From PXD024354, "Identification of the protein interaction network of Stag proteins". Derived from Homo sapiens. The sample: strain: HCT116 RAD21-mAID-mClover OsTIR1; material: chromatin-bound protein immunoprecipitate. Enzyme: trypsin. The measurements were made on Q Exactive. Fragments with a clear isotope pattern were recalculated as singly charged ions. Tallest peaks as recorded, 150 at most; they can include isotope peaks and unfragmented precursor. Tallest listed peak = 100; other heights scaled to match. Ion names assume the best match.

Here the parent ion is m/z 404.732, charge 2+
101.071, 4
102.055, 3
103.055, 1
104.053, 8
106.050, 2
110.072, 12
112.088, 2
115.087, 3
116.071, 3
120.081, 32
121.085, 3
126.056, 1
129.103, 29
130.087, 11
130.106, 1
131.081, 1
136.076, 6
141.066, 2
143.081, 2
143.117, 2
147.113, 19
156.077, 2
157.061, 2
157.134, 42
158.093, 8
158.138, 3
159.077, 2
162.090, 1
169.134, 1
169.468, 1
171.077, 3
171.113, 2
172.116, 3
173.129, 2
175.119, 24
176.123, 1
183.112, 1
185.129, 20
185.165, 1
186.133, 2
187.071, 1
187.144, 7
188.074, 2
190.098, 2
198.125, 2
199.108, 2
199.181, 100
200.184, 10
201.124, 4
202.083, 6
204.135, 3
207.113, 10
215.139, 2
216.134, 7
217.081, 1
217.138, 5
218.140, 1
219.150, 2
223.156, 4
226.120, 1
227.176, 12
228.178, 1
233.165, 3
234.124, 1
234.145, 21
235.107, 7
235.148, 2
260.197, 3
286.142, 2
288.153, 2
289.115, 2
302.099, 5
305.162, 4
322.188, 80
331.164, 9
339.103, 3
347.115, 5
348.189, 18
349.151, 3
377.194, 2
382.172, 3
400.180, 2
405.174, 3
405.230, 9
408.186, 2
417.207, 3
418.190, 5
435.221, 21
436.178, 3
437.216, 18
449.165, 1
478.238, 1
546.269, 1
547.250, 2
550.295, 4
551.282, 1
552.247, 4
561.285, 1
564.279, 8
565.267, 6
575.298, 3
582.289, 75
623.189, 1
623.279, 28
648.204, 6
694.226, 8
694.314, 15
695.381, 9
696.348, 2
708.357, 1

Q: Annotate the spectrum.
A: 147.11 = y1 +K | 234.15 = y2 +S | 348.19 = y3 +N | 435.22 = y4 +S | 582.29 = y5 +F | 227.18 = b2 +LI | 129.10 = y1-H2O | 130.09 = y1-NH3 | 216.13 = y2-H2O | 331.16 = y3-NH3 | 417.21 = y4-H2O | 418.19 = y4-NH3 | 564.28 = y5-H2O | 565.27 = y5-NH3 | 199.18 = a2 | 202.08 = SN internal | 207.11 = FS-CO internal | 235.11 = FS internal | 289.12 = SNS internal | 349.15 = FSN internal | 120.08 = imm. F | 121.09 = imm. F isotope | 130.11 = y1-H2O isotope | 200.18 = a2 isotope | 228.18 = b2 isotope | 235.15 = y2 isotope

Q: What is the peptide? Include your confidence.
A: LIFSNSK [99%]

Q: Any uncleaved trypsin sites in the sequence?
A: None were missed.

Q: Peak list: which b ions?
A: b2.

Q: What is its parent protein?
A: PH-interacting protein (PHIP, Q8WWQ0), residues 1387 to 1393.